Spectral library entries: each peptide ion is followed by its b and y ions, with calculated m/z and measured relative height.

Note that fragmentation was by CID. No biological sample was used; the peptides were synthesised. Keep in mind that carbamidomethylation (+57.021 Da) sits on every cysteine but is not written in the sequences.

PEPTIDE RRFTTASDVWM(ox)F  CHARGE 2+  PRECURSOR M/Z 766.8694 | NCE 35
313.122 10 [y2]
313.210 10 [b2]
367.209 1 [b6^2+]
410.725 2 [b7^2+]
460.278 3 [b3]
468.238 100 [b8^2+]
499.201 5 [y3]
517.773 6 [b9^2+]
561.326 1 [b4]
598.269 9 [y4]
610.812 17 [b10^2+]
662.373 4 [b5]
684.330 35 [b11^2+]
688.819 5 [y11^2+]
713.296 10 [y5]
733.410 8 [b6]
800.328 1 [y6]
820.442 2 [b7]
871.365 1 [y7]
935.469 32 [b8]
1034.538 4 [b9]
1073.461 1 [y9]
1220.529 2 [y10]
1220.617 2 [b10]
1367.652 1 [b11]
1376.630 1 [y11]

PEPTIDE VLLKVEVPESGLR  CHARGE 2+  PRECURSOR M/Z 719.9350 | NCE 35
213.160 5 [b2]
288.203 1 [y2]
326.244 7 [b3]
329.680 1 [y6^2+]
345.224 1 [y3]
391.263 1 [b7^2+]
432.257 14 [y4]
439.789 1 [b8^2+]
443.735 1 [y8^2+]
454.339 14 [b4]
493.269 1 [y9^2+]
553.407 33 [b5]
557.317 18 [y10^2+]
561.299 2 [y5]
576.337 1 [b11^2+]
613.859 28 [y11^2+]
658.352 81 [y6]
670.401 6 [y12^2+]
682.450 20 [b6]
757.420 38 [y7]
781.518 36 [b7]
878.571 1 [b8]
886.463 100 [y8]
985.531 96 [y9]
1007.614 6 [b9]
1094.646 1 [b10]
1113.626 14 [y10]
1151.667 1 [b11]
1226.710 5 [y11]
1264.751 1 [b12]

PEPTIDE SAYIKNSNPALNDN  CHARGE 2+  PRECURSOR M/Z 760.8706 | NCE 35
248.088 2 [y2]
322.140 10 [b3]
362.131 17 [y3]
435.224 12 [b4]
475.215 10 [y4]
488.248 1 [b9^2+]
523.767 2 [b10^2+]
546.252 2 [y5]
563.319 2 [b5]
580.309 8 [b11^2+]
600.304 5 [y11^2+]
637.330 5 [b12^2+]
643.305 100 [y6]
677.362 4 [b6]
681.836 22 [y12^2+]
694.844 25 [b13^2+]
717.355 1 [y13^2+]
764.394 1 [b7]
844.380 4 [y8]
878.437 100 [b8]
958.422 13 [y9]
975.489 3 [b9]
1046.526 20 [b10]
1086.517 17 [y10]
1159.611 47 [b11]
1199.601 6 [y11]
1273.654 7 [b12]
1362.665 1 [y12]
1388.680 1 [b13]

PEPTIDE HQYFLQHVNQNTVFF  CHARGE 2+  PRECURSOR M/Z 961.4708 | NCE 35
313.155 1 [y2]
429.188 1 [b3]
513.271 1 [y4]
527.267 1 [b8^2+]
553.275 1 [y9^2+]
576.257 4 [b4]
584.288 1 [b9^2+]
617.304 1 [y10^2+]
627.314 1 [y5]
648.318 5 [b10^2+]
689.341 3 [b5]
705.339 11 [b11^2+]
747.380 20 [y12^2+]
755.372 1 [y6]
755.863 19 [b12^2+]
805.397 63 [b13^2+]
817.399 18 [b6]
878.931 100 [b14^2+]
954.458 4 [b7]
1053.526 12 [b8]
1105.542 10 [y9]
1167.569 5 [b9]
1233.601 2 [y10]
1295.628 8 [b10]
1346.685 1 [y11]
1409.671 5 [b11]
1493.754 3 [y12]
1510.719 1 [b12]
1656.817 3 [y13]
1784.875 1 [y14]

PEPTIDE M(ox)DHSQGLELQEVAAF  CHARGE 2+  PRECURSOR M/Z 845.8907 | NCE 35
237.123 1 [y2]
263.070 1 [b2]
308.160 2 [y3]
400.129 1 [b3]
407.229 2 [y4]
457.687 1 [b8^2+]
487.161 1 [b4]
514.229 1 [b9^2+]
536.271 3 [y5]
578.259 2 [b10^2+]
615.219 3 [b5]
642.780 21 [b11^2+]
664.330 4 [y6]
672.241 2 [b6]
692.314 41 [b12^2+]
727.833 96 [b13^2+]
763.351 100 [b14^2+]
772.373 2 [y14^2+]
777.414 4 [y7]
785.325 8 [b7]
906.457 3 [y8]
914.367 9 [b8]
1019.541 1 [y9]
1027.451 7 [b9]
1076.562 2 [y10]
1155.510 10 [b10]
1204.621 1 [y11]
1284.552 8 [b11]
1291.653 1 [y12]
1383.621 13 [b12]
1428.712 1 [y13]
1454.658 2 [b13]
1525.695 1 [b14]

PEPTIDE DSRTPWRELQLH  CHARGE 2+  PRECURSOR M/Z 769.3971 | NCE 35
269.161 2 [y2]
359.167 2 [b3]
372.177 1 [b6^2+]
397.219 2 [y3]
398.227 2 [y6^2+]
450.228 2 [b7^2+]
460.215 2 [b4]
491.267 2 [y7^2+]
510.303 4 [y4]
514.749 2 [b8^2+]
557.268 3 [b5]
571.291 3 [b9^2+]
590.317 4 [y9^2+]
639.346 5 [y5]
668.368 8 [y10^2+]
691.862 15 [b11^2+]
711.884 100 [y11^2+]
743.347 17 [b6]
795.447 3 [y6]
899.448 6 [b7]
981.526 3 [y7]
1028.491 3 [b8]
1078.579 5 [y8]
1141.575 1 [b9]
1179.627 4 [y9]
1269.633 2 [b10]
1335.728 1 [y10]
1382.718 5 [b11]

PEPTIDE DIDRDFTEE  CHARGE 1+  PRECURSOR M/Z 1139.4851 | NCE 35
344.145 1 [b3]
378.151 1 [y3]
500.246 8 [b4]
525.219 1 [y4]
615.273 18 [b5]
640.246 1 [y5]
762.342 3 [b6]
796.347 78 [y6]
863.389 4 [b7]
911.374 6 [y7]
992.432 45 [b8]
1024.458 100 [y8]

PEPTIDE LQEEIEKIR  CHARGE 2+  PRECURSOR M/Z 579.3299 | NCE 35
175.119 4 [y1]
242.150 24 [b2]
273.174 1 [y4^2+]
288.203 8 [y2]
329.716 1 [y5^2+]
371.193 9 [b3]
394.237 1 [y6^2+]
416.298 22 [y3]
458.759 11 [y7^2+]
500.235 8 [b4]
522.788 24 [y8^2+]
545.341 20 [y4]
613.319 4 [b5]
658.425 22 [y5]
742.362 8 [b6]
787.467 31 [y6]
870.457 3 [b7]
916.510 100 [y7]
983.541 11 [b8]
1044.568 1 [y8]

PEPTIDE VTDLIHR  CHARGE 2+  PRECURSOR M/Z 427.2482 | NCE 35
175.119 21 [y1]
201.123 20 [b2]
269.677 3 [y4^2+]
312.178 34 [y2]
316.150 18 [b3]
327.190 43 [y5^2+]
340.192 1 [b6^2+]
377.714 61 [y6^2+]
425.262 1 [y3]
429.234 1 [b4]
538.346 26 [y4]
542.318 7 [b5]
653.373 100 [y5]
679.377 17 [b6]
754.421 22 [y6]

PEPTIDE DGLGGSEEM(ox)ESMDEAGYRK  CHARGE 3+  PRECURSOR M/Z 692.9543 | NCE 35
262.153 1 [y4^2+]
286.140 4 [b3]
297.672 1 [y5^2+]
303.214 1 [y2]
343.161 2 [b4]
362.193 1 [y6^2+]
400.183 1 [b5]
466.277 1 [y3]
485.227 1 [y8^2+]
487.215 1 [b6]
523.299 1 [y4]
528.743 1 [y9^2+]
593.264 1 [y10^2+]
594.336 1 [y5]
616.257 1 [b7]
666.782 3 [y11^2+]
723.378 1 [y6]
731.303 4 [y12^2+]
745.300 1 [b8]
795.824 8 [y13^2+]
838.405 1 [y7]
839.340 9 [y14^2+]
867.851 26 [y15^2+]
892.335 1 [b9]
896.362 100 [y16^2+]
965.875 1 [b18^2+]
969.446 1 [y8]
1021.378 1 [b10]
1056.478 1 [y9]
1108.410 1 [b11]
1185.521 1 [y10]
1239.450 1 [b12]
1354.477 1 [b13]
1483.520 1 [b14]

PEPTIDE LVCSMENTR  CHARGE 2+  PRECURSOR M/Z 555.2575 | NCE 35
175.119 3 [y1]
213.160 13 [b2]
260.130 1 [y4^2+]
276.167 2 [y2]
369.166 3 [y6^2+]
373.190 16 [b3]
390.210 7 [y3]
449.181 100 [y7^2+]
460.222 3 [b4]
498.716 9 [y8^2+]
519.252 18 [y4]
591.263 4 [b5]
650.293 11 [y5]
720.305 4 [b6]
737.325 28 [y6]
834.348 2 [b7]
897.355 60 [y7]
935.396 3 [b8]
996.424 1 [y8]

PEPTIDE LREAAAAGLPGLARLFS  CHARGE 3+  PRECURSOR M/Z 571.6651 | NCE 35
200.121 1 [b3^2+]
253.118 4 [y2]
270.192 1 [b2]
271.158 4 [b5^2+]
297.174 2 [y5^2+]
342.195 3 [b7^2+]
353.716 2 [y6^2+]
366.202 4 [y3]
382.227 1 [y7^2+]
399.235 3 [b3]
427.248 62 [b9^2+]
430.753 100 [y8^2+]
470.272 6 [b4]
487.295 20 [y9^2+]
504.285 7 [b11^2+]
522.303 14 [y4]
541.309 15 [b5]
551.324 15 [y11^2+]
560.827 12 [b12^2+]
586.843 2 [y12^2+]
593.341 7 [y5]
596.346 7 [b13^2+]
612.346 1 [b6]
622.362 2 [y13^2+]
674.396 20 [b14^2+]
683.383 3 [b7]
706.425 16 [y6]
730.938 90 [b15^2+]
740.405 17 [b8]
763.446 4 [y7]
800.452 4 [y16^2+]
804.473 26 [b16^2+]
853.489 37 [b9]
860.499 38 [y8]
950.542 1 [b10]
973.583 5 [y9]
1007.563 1 [b11]
1030.604 3 [y10]

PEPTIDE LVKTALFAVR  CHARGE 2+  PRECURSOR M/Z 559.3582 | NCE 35
175.119 2 [y1]
213.160 3 [b2]
257.173 1 [b5^2+]
274.187 2 [y2]
303.192 1 [y5^2+]
341.255 4 [b3]
345.224 4 [y3]
387.250 1 [b7^2+]
389.235 1 [y7^2+]
422.768 1 [b8^2+]
442.302 10 [b4]
453.282 100 [y8^2+]
472.302 1 [b9^2+]
492.293 13 [y4]
502.816 10 [y9^2+]
513.340 5 [b5]
605.377 17 [y5]
626.424 6 [b6]
676.414 34 [y6]
773.492 3 [b7]
777.462 74 [y7]
844.529 2 [b8]
905.557 24 [y8]
943.598 3 [b9]
1004.625 1 [y9]